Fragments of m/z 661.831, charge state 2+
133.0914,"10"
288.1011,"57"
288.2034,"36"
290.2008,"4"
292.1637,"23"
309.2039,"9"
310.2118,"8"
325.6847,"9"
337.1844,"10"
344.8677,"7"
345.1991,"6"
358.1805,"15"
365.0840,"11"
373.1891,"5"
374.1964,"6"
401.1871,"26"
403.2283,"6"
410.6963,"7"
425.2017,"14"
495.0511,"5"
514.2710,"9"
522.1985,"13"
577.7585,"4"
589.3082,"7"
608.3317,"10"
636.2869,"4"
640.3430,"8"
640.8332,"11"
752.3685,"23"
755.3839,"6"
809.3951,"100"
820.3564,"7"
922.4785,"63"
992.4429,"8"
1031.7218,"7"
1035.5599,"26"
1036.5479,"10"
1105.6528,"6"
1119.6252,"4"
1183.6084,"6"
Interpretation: (carb)-PM(ox)ILGYWDIR (confidence 80%); (carb)-P(ox)MILGYWDIR (confidence 5%)
Peaks accounted for under the best match: 288.1011 (b2), 288.2034 (y2), 337.1844 (b3-CH4SO), 373.1891 (a3), 401.1871 (b3), 403.2283 (y3), 514.2710 (b4), 522.1985 (internal-GYWD), 589.3082 (y4), 752.3685 (y5), 809.3951 (y6), 922.4785 (y7), 1035.5599 (y8)

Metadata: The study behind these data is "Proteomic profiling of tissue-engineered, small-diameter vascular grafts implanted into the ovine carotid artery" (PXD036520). In terms of species, the sample is from Ovis aries. Proteolysis was carried out with trypsin. The mass spectrometer was timsTOF Pro.